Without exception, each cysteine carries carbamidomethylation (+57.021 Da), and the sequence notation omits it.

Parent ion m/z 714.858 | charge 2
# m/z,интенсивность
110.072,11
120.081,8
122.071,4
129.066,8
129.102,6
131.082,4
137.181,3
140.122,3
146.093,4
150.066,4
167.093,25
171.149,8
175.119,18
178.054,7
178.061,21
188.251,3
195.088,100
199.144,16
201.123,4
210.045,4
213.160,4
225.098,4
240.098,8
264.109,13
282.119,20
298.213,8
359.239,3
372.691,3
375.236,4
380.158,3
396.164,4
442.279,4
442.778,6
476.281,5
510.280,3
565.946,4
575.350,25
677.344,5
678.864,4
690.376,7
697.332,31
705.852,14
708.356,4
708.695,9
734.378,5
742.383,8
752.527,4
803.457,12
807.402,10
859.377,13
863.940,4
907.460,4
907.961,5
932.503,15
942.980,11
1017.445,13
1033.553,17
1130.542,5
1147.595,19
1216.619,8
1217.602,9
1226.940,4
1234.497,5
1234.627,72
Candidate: GHSNTEIDVTSLR (prob. 99%)
Modified residues: none
Molecular formula: C58H97N19O23
Calculated mass: 1427.7005 Da
Matched intensity: 59%
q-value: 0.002
Cleavage: one end was not made by the enzyme
Assignments:
175.119 y1
375.236 y3
476.281 y4
575.350 y5
690.376 y6
803.457 y7
932.503 y8
1033.553 y9
1147.595 y10
1234.627 y11
195.088 b2
282.119 b3
396.164 b4
1216.619 y11-H2O
1217.602 y11-NH3
677.344 y12-H2O++
264.109 b3-H2O
167.093 a2
705.852 prec-H2O++
201.123 internal-VT
225.098 internal-HS
110.072 imm H

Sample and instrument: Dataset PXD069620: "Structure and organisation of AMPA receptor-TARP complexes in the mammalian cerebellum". Sample species: Sus scrofa domesticus. Conditions of this sample: material: cerebellar synaptosome AMPA receptor complexes; treatment: GluA4 nanobody (Nb74) pull-down. Enzymatic digestion was performed using trypsin. Acquisition details: instrument Q Exactive Plus, fragmentation HCD.